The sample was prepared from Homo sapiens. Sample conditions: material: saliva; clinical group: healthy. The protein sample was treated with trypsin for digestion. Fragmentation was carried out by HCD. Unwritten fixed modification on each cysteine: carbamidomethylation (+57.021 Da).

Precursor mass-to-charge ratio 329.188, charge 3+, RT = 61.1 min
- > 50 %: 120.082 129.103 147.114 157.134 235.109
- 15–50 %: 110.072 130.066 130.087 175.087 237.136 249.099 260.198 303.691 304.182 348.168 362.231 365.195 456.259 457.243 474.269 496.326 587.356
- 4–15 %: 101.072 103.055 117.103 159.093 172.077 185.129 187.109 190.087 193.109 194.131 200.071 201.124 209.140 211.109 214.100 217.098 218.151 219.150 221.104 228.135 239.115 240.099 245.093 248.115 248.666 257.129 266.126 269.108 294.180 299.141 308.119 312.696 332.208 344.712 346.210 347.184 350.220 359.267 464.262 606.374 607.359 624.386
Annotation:
147.114	y1
260.198	y2
359.267	y3
496.326	y4
248.666	y4(2+)
624.386	y5
312.696	y5(2+)
362.231	y6(2+)
129.103	y1-H2O
130.087	y1-NH3
607.359	y5-NH3
304.182	y5-NH3(2+)
245.093	b2-H2O
235.109	a2
209.140	internal HV-CO
228.135	internal VQ
237.136	internal HV
266.126	internal QH
350.220	internal HVL
365.195	internal VQH
464.262	internal VQHV
101.072	Imm-Q
110.072	Imm-H
120.082	Imm-F
Putative IDs:
#1 DFVQHVLK, confident
Molecular formula: C46H72N12O12
Calculated mass: 984.5393 Da
Share of listed intensity explained: 54%
Protein match: Beta-1,3-galactosyl-O-glycosyl-glycoprotein beta-1,6-N-acetylglucosaminyltransferase 3 (GCNT3, O95395)
Position in protein: 304-311
Organism: Homo sapiens